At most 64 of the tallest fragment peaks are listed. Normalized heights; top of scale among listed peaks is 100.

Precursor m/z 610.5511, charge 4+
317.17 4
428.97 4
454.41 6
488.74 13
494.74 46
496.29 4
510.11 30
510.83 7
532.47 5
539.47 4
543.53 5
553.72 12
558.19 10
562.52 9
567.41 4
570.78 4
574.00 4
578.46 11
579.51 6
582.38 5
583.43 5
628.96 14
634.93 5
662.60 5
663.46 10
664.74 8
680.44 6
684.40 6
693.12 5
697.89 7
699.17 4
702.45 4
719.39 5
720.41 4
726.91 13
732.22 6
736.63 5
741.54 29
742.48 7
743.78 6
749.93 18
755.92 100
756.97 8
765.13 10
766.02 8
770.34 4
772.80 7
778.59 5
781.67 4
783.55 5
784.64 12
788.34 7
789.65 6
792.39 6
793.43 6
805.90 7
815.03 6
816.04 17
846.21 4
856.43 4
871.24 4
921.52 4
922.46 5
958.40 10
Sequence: SSSSVHLMEPQTTVVHN(+0.98)ATDGIK
Estimated confidence: 0.90
Modifications: deamidation on N17 | Calculated monoisotopic mass: 2438.1748 Da | Bond coverage: 9 of 22 | Measured neutral mass: 2438.175 Da | Residues whose order the peaks leave open: S4-E9, P10-Q11, T13-V15, N17-D20, G21-I22
What each peak is: 755.92 (y21+++); 494.74 (y14+++); 741.54 (y14++); 628.96 (y12++); 726.91 (y20+++); 578.46 (y11++); 765.13 (b22+++); 958.40 (b9); 719.39 (y7); 317.17 (y3); 856.43 (y8)

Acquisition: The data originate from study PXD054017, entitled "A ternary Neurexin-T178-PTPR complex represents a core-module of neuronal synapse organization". The study covers Mus musculus and Rattus norvegicus. Experimental condition: material: brain membrane fraction; genotype: NRX3 knockout; treatment: affinity purification with anti-NRX3; method: Orbitrap Elite, CID top10. Enzyme: trypsin. Fragmentation by CID. Expect fragment mass errors of up to 0.5 m/z.